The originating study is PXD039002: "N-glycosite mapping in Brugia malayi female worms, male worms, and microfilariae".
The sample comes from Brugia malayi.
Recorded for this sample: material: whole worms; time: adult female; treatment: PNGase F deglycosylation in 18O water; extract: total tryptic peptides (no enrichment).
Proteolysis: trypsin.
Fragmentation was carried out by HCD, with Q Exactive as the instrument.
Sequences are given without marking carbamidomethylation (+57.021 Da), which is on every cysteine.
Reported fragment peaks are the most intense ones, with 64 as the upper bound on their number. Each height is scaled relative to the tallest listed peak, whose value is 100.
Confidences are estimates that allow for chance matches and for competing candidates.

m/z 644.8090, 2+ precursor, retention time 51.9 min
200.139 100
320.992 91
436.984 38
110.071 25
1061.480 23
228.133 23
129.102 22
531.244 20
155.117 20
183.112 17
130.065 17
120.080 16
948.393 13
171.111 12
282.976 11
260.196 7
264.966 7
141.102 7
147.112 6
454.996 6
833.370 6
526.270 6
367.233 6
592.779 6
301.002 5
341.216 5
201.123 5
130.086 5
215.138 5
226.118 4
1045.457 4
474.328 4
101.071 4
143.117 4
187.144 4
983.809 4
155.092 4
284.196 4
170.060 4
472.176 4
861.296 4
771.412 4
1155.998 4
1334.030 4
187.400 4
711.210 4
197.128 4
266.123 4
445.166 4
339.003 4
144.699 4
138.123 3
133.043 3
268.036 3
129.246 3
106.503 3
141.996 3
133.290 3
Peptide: NILDFCHQNK
Match probability: 99%
Also possible: none
Modified residues: only the fixed ones; Monoisotopic mass: 1287.6030 Da; Backbone bonds with an ion: 5 of 9; Source protein: Fatty acid synthase (Bm2014, A0A4E9F532); Location: 760-769; Observed mass: 1287.603 Da; Stretches of unproven order: N1-I2, F5-C6, H7-N9
Matched peaks: y1 147.112 | y4 526.270 | y6 833.370 | y7 948.393 | y8 1061.480 | y8^2+ 531.244 | b2 228.133 | b3 341.216 | y1-H2O 129.102 | y1-NH3 130.086 | a2 200.139 | int FCH 445.166 | imm(Q) 101.071 | imm(H) 110.071 | imm(F) 120.080 | imm(C(cam)) 133.043